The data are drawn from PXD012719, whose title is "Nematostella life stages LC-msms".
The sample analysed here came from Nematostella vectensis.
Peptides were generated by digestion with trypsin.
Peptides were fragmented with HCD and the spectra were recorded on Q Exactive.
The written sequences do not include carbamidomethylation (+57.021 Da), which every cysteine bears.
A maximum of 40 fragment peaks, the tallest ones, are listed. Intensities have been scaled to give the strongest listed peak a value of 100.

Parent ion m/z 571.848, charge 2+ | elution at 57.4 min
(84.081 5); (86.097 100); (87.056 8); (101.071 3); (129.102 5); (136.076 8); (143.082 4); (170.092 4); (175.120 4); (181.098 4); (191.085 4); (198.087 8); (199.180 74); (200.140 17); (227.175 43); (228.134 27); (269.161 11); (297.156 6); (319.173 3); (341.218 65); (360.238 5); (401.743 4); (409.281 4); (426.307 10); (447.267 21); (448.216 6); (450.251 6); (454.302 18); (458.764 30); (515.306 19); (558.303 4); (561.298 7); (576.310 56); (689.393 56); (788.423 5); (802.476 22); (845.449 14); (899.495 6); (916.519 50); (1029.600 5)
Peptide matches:
1. ILNLIESGRK [99%]
PTMs: none
Share of listed intensity explained: 87%
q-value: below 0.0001
Protein match: Aldehyde dehydrogenase domain-containing protein (NEMVEDRAFT_v1g179476, A7RLS5)
Protein positions: 376-385
Measured neutral mass: 1141.681 Da
Identified fragments: 86.097 imm L/I | 199.180 a2 | 341.218 b3 | 576.310 y5 | 689.393 y6 | 916.519 y8 | 227.175 b2 | 458.764 y8^2 | 228.134 internal LN | 802.476 y7 | 447.267 y4 | 515.306 y9^2 | 454.302 b4 | 200.140 internal LN-CO | 426.307 a4 | 87.056 imm N | 450.251 y8-NH3^2 | 899.495 y8-NH3 | 84.081 imm K-NH3 | 129.102 y1-H2O | 1029.600 y9 | 360.238 y3 | 558.303 y5-H2O | 401.743 y7^2